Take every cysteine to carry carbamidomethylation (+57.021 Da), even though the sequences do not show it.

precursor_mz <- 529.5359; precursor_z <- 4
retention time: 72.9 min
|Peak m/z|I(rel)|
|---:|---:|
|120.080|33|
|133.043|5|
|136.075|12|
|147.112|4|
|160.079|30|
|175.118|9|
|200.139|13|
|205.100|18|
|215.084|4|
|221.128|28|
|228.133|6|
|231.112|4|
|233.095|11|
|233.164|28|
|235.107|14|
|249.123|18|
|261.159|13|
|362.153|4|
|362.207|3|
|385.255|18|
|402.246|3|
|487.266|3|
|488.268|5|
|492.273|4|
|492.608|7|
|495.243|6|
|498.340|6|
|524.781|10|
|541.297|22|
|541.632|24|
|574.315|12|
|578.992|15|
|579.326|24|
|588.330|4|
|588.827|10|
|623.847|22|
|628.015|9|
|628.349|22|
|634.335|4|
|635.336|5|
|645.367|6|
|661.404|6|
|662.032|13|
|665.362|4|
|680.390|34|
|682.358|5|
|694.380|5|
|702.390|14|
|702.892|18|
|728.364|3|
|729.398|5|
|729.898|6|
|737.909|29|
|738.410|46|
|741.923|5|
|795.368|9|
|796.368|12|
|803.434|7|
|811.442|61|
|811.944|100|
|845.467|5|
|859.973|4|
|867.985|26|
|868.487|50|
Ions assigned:
ion	m/z
y1 +R	175.118
y3 +PL	385.255
y4 +L	498.340
y5 +Y	661.404
b9 2+	524.781
b10 2+ +V	574.315
b7-NH3	845.467
imm F	120.080
imm C(cam)	133.043
imm Y	136.075
Proposed peptides:
* WTVKPHIGEVFCYLPLR [0.90]
* MTFLFANLKDRDFLVQR picked at isotope +1 [0.05]
Different peptides fit this precursor.
Modifications: only the fixed ones
Calculated mass: 2114.1135 Da
Matched intensity: 12%
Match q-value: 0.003
Organism: Homo sapiens
Observed mass: 2114.114 Da
Stretches of unproven order: W1-E9, F11-C12, P15-L16

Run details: Species: Homo sapiens. Experimental condition: strain: U2OS; material: cells; genotype: overexpression of TMEM55B-GFP; extract: GFP immunoprecipitation, gel bands. The protease here was trypsin. Data were collected with HCD fragmentation on Orbitrap Fusion Lumos.